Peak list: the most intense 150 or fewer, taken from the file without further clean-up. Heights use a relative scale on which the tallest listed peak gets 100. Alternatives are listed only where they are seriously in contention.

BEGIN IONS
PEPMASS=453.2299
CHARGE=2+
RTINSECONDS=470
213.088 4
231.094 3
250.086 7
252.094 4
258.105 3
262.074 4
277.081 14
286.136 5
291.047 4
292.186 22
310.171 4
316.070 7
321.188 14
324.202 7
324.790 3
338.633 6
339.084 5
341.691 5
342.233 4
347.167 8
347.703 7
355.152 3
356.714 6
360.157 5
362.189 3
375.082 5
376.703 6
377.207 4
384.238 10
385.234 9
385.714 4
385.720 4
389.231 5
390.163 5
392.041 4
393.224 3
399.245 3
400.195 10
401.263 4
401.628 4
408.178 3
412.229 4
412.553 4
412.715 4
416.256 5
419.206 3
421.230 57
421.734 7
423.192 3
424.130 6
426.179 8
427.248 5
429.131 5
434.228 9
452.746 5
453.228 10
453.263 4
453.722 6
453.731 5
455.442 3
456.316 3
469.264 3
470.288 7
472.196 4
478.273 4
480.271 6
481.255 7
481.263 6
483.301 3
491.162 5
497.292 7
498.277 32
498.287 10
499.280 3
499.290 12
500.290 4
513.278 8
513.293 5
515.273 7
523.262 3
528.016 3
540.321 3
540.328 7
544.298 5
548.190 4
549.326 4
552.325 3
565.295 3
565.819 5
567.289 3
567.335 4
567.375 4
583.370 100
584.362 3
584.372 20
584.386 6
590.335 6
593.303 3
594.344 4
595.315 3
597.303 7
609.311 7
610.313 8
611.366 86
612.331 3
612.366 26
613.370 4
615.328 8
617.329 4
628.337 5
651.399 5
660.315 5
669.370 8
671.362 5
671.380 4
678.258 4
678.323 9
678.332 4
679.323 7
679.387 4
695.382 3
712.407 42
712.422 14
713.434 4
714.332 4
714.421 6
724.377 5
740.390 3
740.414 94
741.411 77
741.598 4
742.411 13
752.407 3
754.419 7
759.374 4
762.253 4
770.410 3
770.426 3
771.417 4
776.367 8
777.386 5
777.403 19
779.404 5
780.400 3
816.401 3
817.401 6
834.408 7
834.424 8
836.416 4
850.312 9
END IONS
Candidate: AGVRNIEM[Oxidation], secure, 99%
Chemical formula: C36H64N12O13S
Precursor mass error: +1.8 ppm
Intensity explained: 52%
Bond coverage: 7 of 7
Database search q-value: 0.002
Precursor neutral mass: 904.445 Da
Order taken from the database: none
Identified fragments:
277.081: y(2)-H2O
362.189: b(7)-NH3++
384.238: b(4)
390.163: y(3)-H2O
408.178: y(3)
421.230: prec-CH4SO++
421.734: prec-CH4SO++ M+1
453.228: prec++
453.731: prec++ M+1
480.271: b(5)-H2O
481.255: b(5)-NH3
483.301: int VRNI
498.277: b(5)
499.280: b(5) M+1
513.278: int RNIE
583.370: a(6)
584.372: a(6) M+1
594.344: b(6)-NH3
611.366: b(6)
612.366: b(6) M+1
613.370: b(6) M+2
660.315: y(5)-H2O
678.323: y(5)
679.323: y(5) M+1
712.407: a(7)
740.414: b(7)
741.411: b(7) M+1
742.411: b(7) M+2
759.374: y(6)-H2O
770.410: y(7)-CH4SO
777.386: y(6)
816.401: y(7)-H2O
817.401: y(7)-NH3
834.408: y(7)

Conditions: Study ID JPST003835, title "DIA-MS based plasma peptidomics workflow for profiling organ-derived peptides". The sample derives from Mus musculus. Recorded for this sample: material: plasma; extract: endogenous peptide extract. Protease treatment was omitted before the peptides were measured. Which instrument? timsTOF HT.